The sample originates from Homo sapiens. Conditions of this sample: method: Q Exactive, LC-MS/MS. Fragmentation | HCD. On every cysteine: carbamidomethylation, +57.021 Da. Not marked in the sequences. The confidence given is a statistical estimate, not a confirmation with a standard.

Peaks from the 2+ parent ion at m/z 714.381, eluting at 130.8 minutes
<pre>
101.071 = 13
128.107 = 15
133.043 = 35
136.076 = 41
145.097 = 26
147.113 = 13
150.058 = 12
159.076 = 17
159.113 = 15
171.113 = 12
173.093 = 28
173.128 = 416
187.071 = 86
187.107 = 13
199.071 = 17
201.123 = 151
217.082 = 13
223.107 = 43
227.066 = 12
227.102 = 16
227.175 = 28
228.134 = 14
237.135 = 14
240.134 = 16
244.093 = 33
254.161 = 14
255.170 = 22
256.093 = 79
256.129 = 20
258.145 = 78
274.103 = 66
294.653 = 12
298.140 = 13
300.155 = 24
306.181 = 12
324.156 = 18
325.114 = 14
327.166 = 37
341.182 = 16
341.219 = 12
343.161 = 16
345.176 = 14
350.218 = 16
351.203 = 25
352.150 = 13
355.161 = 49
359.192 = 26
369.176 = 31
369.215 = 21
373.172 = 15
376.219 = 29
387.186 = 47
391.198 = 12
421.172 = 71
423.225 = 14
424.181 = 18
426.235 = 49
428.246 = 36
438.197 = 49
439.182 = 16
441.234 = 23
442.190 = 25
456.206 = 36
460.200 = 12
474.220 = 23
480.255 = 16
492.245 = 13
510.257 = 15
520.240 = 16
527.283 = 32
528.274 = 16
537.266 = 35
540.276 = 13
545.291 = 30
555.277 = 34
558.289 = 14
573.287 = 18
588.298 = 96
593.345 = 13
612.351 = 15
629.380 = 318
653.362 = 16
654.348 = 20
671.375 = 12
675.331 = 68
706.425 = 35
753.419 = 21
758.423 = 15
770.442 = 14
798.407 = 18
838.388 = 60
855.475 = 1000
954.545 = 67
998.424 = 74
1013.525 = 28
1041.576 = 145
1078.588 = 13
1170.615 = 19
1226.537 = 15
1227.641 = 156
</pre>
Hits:
1. SIGESVPEPRIIM (0.99)
Mods: none
Share of listed intensity explained: 68%
Cleavages seen: 8 of 12
Protein: Mannose-1-phosphate guanylyltransferase catalytic subunit beta (GMPPB, Q9Y5P6)
Residues: 348-360
Measured neutral mass: 1426.747 Da
Labelled peaks:
150.058 → y1
629.380 → y5
758.423 → y6
855.475 → y7
428.246 → y7^2
954.545 → y8
1041.576 → y9
1170.615 → y10
1227.641 → y11
201.123 → b2
258.145 → b3
387.186 → b4
474.220 → b5
573.287 → b6
612.351 → y5-NH3
240.134 → b3-H2O
369.176 → b4-H2O
456.206 → b5-H2O
555.277 → b6-H2O
173.128 → a2
359.192 → a4
545.291 → a6
159.076 → int(GE-CO)
159.113 → int(SV-CO)
171.113 → int(IG)
187.071 → int(GE)
187.107 → int(SV)
199.071 → int(ES-H2O)
217.082 → int(ES)
227.102 → int(PE)
227.175 → int(II)
254.161 → int(PR)
256.093 → int(GES-H2O)
274.103 → int(GES)
300.155 → int(IGE)
324.156 → int(PEP)
373.172 → int(GESV)
423.225 → int(VPEP)
480.255 → int(PEPR)
706.425 → int(PEPRII)